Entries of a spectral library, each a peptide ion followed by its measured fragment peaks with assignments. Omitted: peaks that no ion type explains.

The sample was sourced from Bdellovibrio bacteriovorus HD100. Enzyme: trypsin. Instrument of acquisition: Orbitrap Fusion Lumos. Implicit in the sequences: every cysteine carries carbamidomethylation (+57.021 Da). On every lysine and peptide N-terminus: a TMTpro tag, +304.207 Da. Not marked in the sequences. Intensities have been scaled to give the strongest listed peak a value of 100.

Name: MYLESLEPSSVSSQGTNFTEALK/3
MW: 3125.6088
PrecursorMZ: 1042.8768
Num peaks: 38
216.098 2 int(SQ)
254.113 11 int(PSS-H2O)
272.123 3 int(PSS)
305.214 5 whole tag
371.192 3 int(PSSV)
436.254 16 b1+
451.320 60 y1+
458.224 4 int(PSSVS)
564.404 35 y2+
599.318 22 b2+
635.441 32 y3+
712.401 22 b3+
746.475 3 y4-H2O+
764.482 24 y4+
813.454 3 a4+
841.443 31 b4+
865.530 41 y5+
910.466 18 b5-H2O+
928.477 35 b5+
979.019 3 y16++
1012.599 14 y6+
1023.549 12 b6-H2O+
1109.619 3 y7-NH3+
1126.640 10 y7+
1142.613 6 a7+
1170.602 100 b7+
1227.694 2 y8+
1228.690 3 y8+ 13C
1266.700 3 y9-H2O+
1267.682 4 y9-NH3+
1284.710 14 y9+
1354.682 3 b9+
1395.750 3 y10-NH3+
1423.701 4 b10-H2O+
1441.715 3 b10+
1499.806 4 y11+
1522.776 3 b11-H2O+
1586.836 6 y12+
Confidence: 0.99

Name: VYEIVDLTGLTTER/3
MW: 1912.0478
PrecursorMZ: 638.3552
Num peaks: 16
175.119 14 y1+
305.214 15 whole tag
376.288 8 a1+
388.182 5 y3-NH3+
404.283 49 b1+
506.255 14 y4+
567.345 29 b2+
676.359 36 y6+
696.387 100 b3+
777.411 30 y7+
809.470 38 b4+
890.493 12 y8+
987.509 6 y9-H2O+
1005.522 19 y9+
1023.567 23 b6+
1104.592 6 y10+
Confidence: 0.99

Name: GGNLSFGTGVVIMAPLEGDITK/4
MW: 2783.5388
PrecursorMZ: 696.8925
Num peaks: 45
120.081 18 immonium F
183.149 10 int(PL-CO)
201.123 2 int(LS)
205.097 2 int(FG)
211.144 10 int(PL)
213.160 4 int(VI)
217.137 2 int(IM-CO)
245.132 2 int(IM)
276.688 2 y2++
284.087 2 int(EGD-H2O)
302.098 3 int(EGD)
305.215 3 whole tag
340.186 13 int(PLE)
344.199 3 int(VIM)
397.207 4 int(PLEG)
411.223 3 int(APLE)
419.257 3 b2+
451.320 42 y1+
512.234 28 int(PLEGD)
533.300 23 b3+
552.368 100 y2+
618.389 5 a4+
624.362 5 y9++
646.385 26 b4+
665.451 14 y3+
705.421 2 a5+
715.406 30 b5-H2O+
733.416 39 b5+
780.479 7 y4+
819.490 2 y5-H2O+
837.500 20 y5+
852.488 2 a6+
862.474 6 b6-H2O+
880.484 13 b6+
937.505 7 b7+
948.533 4 y6-H2O+
966.543 9 y6+
1038.553 4 b8+
1079.627 3 y7+
1095.574 12 b9+
1176.678 13 y8+
1194.644 7 b10+
1247.716 2 y9+
1293.709 5 b11+
1406.798 2 b12+
Confidence: 0.99

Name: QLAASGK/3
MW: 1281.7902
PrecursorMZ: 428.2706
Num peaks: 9
305.214 25 whole tag
433.273 36 b1+
451.320 100 y1+
508.341 20 y2+
546.357 27 b2+
595.373 7 y3+
617.393 14 b3+
666.412 3 y4+
688.432 3 b4+
Confidence: 0.99

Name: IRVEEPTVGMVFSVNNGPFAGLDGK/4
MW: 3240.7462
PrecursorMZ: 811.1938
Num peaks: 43
120.081 9 immonium F
217.133 17 int(PF-CO)
229.093 3 int(NN)
245.128 6 int(PF)
286.114 4 int(NNG)
302.149 5 int(GPF)
305.214 4 whole tag
316.165 10 int(PFA)
373.186 6 int(GPFA)
451.320 17 y1+
466.279 7 b5++
508.341 58 y2+
554.818 11 y8++
565.324 7 b7++
583.328 4 y9++
614.864 15 b8++
623.368 66 y3+
643.375 54 b9++
708.895 96 b10++
736.452 18 y4+
758.429 100 b11++
793.473 78 y5+
831.963 43 b12++
864.510 21 y6+
866.473 51 b13-H2O++
875.478 34 b13++
916.008 19 b14-H2O++
925.012 6 b14++
931.551 7 b5+
982.036 12 b15++
1011.574 4 y7+
1039.057 6 b16++
1059.057 10 b17-NH3++
1067.567 11 b17++
1068.069 17 b17++ 13C
1108.631 9 y8+
1129.647 4 b7+
1165.656 4 y9+
1228.726 5 b8+
1285.742 8 b9+
1416.783 10 b10+
1487.862 3 a11+
1515.853 7 b11+
Confidence: 0.99